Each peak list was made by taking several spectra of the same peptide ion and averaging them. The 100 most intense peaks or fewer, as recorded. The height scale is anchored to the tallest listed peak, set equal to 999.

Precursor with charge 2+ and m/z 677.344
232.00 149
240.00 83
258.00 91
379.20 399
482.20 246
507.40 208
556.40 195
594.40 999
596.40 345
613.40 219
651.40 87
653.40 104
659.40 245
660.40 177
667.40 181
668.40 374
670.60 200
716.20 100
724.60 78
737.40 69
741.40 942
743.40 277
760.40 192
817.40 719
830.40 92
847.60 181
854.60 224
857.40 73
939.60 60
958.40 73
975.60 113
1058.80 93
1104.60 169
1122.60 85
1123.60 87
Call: ELEQLFSQFGR, 99%
Bond coverage: 7 of 10; Residues whose order the peaks leave open: E1-L2, E3-Q4, G10-R11
Peak assignments: y2 232.00, y3 379.20, y4 507.40, y5 594.40, y6 741.40, y7 854.60, y9++ 556.40, b5 613.40, b6 760.40, b7 847.60, b8 975.60, b9 1122.60, y6-NH3 724.60, b4-H2O 482.20, b5-NH3 596.40, b6-NH3 743.40, b7-NH3 830.40, b8-NH3 958.40, b9-H2O 1104.60, precursor-H2O++ 668.40

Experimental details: Taxonomy: Danio rerio. Fragmentation was done with CID. Fragments were measured at unit resolution, so match them within 0.5 m/z.